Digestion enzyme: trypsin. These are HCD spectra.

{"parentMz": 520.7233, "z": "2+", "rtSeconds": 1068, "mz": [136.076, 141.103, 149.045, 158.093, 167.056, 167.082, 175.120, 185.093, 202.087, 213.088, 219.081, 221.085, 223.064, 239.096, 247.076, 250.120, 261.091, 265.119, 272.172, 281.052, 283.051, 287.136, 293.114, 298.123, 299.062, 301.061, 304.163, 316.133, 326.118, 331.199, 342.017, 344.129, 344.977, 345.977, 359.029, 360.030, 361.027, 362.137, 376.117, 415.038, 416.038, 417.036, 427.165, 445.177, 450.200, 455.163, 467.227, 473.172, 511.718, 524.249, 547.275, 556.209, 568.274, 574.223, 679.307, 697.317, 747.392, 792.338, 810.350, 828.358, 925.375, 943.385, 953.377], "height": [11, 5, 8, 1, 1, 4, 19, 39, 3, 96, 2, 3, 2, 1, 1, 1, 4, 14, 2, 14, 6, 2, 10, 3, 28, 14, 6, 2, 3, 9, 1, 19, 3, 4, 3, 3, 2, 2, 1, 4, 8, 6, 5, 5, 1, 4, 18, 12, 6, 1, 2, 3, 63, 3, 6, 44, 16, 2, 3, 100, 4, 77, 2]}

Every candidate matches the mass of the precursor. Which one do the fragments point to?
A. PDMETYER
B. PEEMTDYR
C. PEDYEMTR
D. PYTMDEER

Answer: A

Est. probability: 0.99
Assignments:
imm. Y	136.076
y1-NH3	158.093
y1	175.120
a2	185.093
b2	213.088
DM-CO internal	219.081
DM internal	247.076
ME internal	261.091
TY internal	265.119
y2-NH3	287.136
YE internal	293.114
y2	304.163
a3	316.133
b3-H2O	326.118
b3	344.129
MET internal	362.137
DME internal	376.117
a4	445.177
y3-NH3	450.200
b4-H2O	455.163
y3	467.227
b4	473.172
precursor-H2O(2+)	511.718
b5-H2O	556.209
y4	568.274
b5	574.223
y5-H2O	679.307
y5	697.317
y6-H2O	810.350
y6	828.358
y7-H2O	925.375
y7	943.385